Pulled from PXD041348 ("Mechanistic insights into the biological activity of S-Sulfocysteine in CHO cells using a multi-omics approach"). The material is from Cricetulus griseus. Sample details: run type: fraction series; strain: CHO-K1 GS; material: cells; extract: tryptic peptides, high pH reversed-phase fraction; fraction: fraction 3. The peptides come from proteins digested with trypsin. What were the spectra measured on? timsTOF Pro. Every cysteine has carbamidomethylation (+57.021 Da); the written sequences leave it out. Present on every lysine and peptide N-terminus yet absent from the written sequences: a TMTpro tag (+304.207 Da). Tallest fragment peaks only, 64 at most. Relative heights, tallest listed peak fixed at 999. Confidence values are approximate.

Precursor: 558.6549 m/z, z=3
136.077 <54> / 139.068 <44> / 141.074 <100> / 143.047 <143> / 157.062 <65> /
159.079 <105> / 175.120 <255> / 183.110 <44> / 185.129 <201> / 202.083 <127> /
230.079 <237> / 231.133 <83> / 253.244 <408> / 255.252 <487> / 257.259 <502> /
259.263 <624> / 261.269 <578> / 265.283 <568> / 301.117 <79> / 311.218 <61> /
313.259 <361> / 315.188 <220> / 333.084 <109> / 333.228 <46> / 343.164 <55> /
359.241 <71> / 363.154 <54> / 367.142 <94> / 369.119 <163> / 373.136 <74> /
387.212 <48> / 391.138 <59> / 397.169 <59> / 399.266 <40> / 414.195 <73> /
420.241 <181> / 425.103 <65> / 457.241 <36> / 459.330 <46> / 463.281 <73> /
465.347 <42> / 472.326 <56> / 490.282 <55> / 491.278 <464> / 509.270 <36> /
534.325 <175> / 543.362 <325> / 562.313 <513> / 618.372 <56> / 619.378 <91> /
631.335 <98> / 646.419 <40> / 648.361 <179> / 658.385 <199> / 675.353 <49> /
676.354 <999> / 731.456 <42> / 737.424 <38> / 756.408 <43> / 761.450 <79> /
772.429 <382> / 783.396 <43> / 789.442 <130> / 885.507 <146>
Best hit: DAANLLNDALAIR
ID confidence: 0.99
Calculated monoisotopic mass: 1672.9433 Da
Precursor error: -0.2 ppm
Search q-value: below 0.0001
Measured neutral mass: 1672.943 Da
Assigned peaks: {"175.12": "y1", "359.24": "y3", "414.20": "LNDA internal", "420.24": "b1", "463.28": "a2", "472.33": "y4", "491.28": "b2", "534.33": "a3", "543.36": "y5", "562.31": "b3", "648.36": "a4", "658.39": "y6", "676.35": "b4", "761.45": "a5", "772.43": "y7", "789.44": "b5", "885.51": "y8"}